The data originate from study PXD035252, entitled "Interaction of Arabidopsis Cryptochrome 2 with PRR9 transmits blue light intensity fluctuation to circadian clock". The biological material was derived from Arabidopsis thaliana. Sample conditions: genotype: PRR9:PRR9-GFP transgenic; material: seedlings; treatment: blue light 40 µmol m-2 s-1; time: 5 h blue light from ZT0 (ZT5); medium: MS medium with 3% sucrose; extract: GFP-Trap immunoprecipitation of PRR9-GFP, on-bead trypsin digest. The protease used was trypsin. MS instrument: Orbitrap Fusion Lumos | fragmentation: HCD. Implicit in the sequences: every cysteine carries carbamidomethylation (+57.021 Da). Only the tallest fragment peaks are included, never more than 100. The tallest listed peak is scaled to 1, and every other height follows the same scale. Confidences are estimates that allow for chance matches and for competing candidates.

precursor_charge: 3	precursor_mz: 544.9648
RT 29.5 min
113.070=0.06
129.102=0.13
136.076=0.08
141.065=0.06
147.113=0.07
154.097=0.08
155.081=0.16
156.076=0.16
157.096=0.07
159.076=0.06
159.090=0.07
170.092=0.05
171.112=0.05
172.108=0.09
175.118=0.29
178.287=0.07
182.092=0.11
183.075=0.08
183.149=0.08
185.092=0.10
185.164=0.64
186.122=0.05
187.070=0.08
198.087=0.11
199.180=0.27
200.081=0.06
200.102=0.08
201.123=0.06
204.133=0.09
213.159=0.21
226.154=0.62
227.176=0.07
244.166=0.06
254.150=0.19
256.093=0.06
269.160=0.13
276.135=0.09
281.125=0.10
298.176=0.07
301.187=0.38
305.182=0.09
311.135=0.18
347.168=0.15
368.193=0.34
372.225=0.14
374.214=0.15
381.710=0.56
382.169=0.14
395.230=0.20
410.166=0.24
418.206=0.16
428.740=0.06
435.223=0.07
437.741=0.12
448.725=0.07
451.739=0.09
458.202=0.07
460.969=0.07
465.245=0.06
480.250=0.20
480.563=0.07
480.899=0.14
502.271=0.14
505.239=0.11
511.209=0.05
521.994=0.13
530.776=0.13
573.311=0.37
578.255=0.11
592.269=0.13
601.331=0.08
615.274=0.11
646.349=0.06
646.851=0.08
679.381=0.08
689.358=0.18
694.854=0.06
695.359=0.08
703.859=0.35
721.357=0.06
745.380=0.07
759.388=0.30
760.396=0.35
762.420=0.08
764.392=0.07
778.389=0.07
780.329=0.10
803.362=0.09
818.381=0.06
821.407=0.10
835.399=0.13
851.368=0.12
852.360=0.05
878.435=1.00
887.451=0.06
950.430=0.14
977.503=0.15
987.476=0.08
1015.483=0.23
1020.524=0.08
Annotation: 147.113 is y1+ +K, 778.389 is y7+, 1020.524 is y9+ +NK, 646.349 is y12++ +ASL, 703.859 is y13++ +D, 760.396 is y14++ +L, 227.176 is b2+ +IL, 129.102 is y1-H2O+, 694.854 is y13-H2O++, 695.359 is y13-NH3++, 395.230 is b4-H2O+, 199.180 is a2+, 646.851 is y12++ isotope
Candidates, best first: {"ILDASLNKDADKTTK": "90%"}
Calculated mass: 1631.8730 Da; Bonds covered: 6 of 14; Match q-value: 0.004; Order not shown by the fragments: A4-L6, N7-K8, D9-T14
Probable co-eluting peptide: EAQWAQAQR (2+), giving 175.118 is y1+, 374.214 is y3+, 502.271 is y4+, 573.311 is y5+, 759.388 is y6+, 887.451 is y7+